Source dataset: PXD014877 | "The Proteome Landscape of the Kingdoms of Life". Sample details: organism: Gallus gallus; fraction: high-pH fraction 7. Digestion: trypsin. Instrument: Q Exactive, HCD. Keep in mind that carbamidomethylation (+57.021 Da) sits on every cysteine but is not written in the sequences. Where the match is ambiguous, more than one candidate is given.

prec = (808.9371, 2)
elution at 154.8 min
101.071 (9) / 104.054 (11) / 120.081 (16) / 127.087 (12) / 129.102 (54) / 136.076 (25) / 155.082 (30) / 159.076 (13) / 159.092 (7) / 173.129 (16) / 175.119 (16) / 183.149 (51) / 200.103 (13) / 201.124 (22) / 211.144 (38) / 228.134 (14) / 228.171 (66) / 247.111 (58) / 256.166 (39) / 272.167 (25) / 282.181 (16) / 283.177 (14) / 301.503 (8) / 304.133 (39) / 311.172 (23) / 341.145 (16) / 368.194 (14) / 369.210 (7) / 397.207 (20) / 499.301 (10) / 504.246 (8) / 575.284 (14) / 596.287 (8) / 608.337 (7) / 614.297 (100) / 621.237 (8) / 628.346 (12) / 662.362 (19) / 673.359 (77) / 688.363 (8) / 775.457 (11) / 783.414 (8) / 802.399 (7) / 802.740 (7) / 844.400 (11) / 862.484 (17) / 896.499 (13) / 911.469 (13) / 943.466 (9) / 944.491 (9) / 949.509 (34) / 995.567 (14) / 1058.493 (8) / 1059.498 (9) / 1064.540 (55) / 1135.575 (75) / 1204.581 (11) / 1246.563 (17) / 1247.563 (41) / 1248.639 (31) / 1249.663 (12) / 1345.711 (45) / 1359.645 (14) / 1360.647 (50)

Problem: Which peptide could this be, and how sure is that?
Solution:
#1 TGLPLADSSLYNLPR (prob. 99%)

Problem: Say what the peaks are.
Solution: 136.08 [imm Y] | 159.08 [b2] | 175.12 [y1] | 272.17 [y2] | 282.18 [int PLA] | 369.21 [b4] | 397.21 [int PLAD] | 499.30 [y4] | 662.36 [y5] | 673.36 [y12(2+)] | 775.46 [y6] | 862.48 [y7] | 949.51 [y8] | 1064.54 [y9] | 1135.58 [y10] | 1248.64 [y11] | 1345.71 [b13]

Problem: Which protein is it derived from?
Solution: GRB2 associated binding protein 1 (GAB1, A0A8V0Y2H6, Gallus gallus), residues 272 to 286.

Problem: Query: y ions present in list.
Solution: y1, y2, y4, y5, y6, y7, y8, y9, y10, y11 and y12.